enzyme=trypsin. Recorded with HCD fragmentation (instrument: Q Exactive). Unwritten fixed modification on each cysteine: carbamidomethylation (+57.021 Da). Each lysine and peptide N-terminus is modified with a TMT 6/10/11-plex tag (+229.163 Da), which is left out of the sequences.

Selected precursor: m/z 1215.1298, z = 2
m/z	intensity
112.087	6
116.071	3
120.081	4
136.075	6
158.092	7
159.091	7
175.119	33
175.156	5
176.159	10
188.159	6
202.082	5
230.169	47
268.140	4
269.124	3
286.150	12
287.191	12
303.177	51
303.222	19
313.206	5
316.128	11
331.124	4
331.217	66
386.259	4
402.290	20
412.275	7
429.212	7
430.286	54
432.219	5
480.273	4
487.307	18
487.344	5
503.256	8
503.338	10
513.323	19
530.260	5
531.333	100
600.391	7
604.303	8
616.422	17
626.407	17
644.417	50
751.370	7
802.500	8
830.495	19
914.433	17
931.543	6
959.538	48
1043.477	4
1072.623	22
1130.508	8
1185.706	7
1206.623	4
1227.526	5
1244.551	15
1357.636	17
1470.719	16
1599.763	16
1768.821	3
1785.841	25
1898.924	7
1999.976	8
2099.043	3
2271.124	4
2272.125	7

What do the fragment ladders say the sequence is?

With m/z 1215.1298 and charge 2+, the precursor has a neutral mass of 2428.245 Da.

y ions read from the C-terminal end; the starting point is water plus a proton (19.018):
y1 175.119: +156.101 = R
y2 303.177: +128.058 = Q
y3 432.219: +129.042 = E
y4 503.256: +71.037 = A
y5 604.303: +101.047 = T
y6 751.370: +147.067 = F
y7 914.433: +163.063 = Y
y8 1043.477: +129.044 = E
y9 1130.508: +87.031 = S
y10 1244.551: +114.043 = N
y11 1357.636: +113.085 = L/I
y12 1470.719: +113.083 = L/I
y13 1599.763: +129.044 = E
y14 1785.841: +186.078 = W
y15 1898.924: +113.083 = L/I
y16 1999.976: +101.052 = T
y17 2099.043: +99.067 = V
MH+ - last y ion: 330.21 = T with the terminal +229.16

b ions read from the N-terminal end; the starting point is a proton (1.007):
b1 331.217: +330.210 = T with the terminal +229.16
b2 430.286: +99.069 = V
b3 531.333: +101.047 = T
b4 644.417: +113.084 = L/I
b5 830.495: +186.078 = W
b6 959.538: +129.043 = E
b7 1072.623: +113.085 = L/I
b8 1185.706: +113.083 = L/I

Matched peptide: TVTIWEIINSEYFTAEQR. Calculated mass: 2428.248 Da. Telling L from I takes more than these masses.

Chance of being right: 99%
Annotation:
112.087: imm. R-NH3
120.081: imm. F
136.075: imm. Y
158.092: y1-NH3
159.091: imm. W
175.119: y1
202.082: internal-NS
230.169: tag ion
286.150: y2-NH3
303.177: y2
303.222: a1
316.128: internal-WE
331.124: internal-NSE
331.217: b1
402.290: a2
412.275: b2-H2O
429.212: internal-IWE
430.286: b2
432.219: y3
503.256: y4
503.338: a3
513.323: b3-H2O
530.260: internal-TIWE
531.333: b3
604.303: y5
616.422: a4
626.407: b4-H2O
644.417: b4
751.370: y6
802.500: a5
830.495: b5
914.433: y7
931.543: a6
959.538: b6
1043.477: y8
1072.623: b7
1130.508: y9
1185.706: b8
1206.623: prec-NH3++
1227.526: y10-NH3
1244.551: y10
1357.636: y11
1470.719: y12
1599.763: y13
1768.821: y14-NH3
1785.841: y14
1898.924: y15
1999.976: y16
2099.043: y17